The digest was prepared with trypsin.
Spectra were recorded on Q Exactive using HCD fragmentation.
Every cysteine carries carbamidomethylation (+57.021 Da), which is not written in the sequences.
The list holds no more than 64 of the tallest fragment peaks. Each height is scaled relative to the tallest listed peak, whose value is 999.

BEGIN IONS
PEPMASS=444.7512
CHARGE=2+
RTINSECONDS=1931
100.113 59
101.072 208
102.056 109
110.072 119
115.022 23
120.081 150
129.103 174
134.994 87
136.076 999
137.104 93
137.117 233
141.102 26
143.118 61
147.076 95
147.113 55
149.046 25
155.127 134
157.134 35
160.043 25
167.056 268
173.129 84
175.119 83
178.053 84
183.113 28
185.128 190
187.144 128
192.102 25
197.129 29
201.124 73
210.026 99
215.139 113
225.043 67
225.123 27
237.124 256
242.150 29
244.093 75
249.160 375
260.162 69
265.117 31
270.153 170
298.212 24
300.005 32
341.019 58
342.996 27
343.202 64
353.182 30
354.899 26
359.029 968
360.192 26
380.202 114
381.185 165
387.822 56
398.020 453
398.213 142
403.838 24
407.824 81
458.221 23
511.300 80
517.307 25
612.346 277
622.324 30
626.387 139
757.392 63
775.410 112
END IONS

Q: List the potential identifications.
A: LYTLQDK(+8)
Certainty: 99%

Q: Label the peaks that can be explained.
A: imm. Q at 101.072 | imm. Y at 136.076 | y1-18 at 137.117 | y1 at 155.127 | a2 at 249.160 | y2 at 270.153 | b3-18 at 360.192 | y3-18 at 380.202 | y3-17 at 381.185 | y3 at 398.213 | y4 at 511.300 | y5 at 612.346 | y6-18 at 757.392 | y6 at 775.410

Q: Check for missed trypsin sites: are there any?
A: Zero missed sites.

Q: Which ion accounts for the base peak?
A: The annotation at m/z 136.076 is imm. Y, which stands for the immonium ion of tyrosine.

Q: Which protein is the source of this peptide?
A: Fatty acid synthase (FASN, P49327, Homo sapiens), residues 1066 to 1072.

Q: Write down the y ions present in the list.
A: y1, y2, y3, y4, y5 and y6.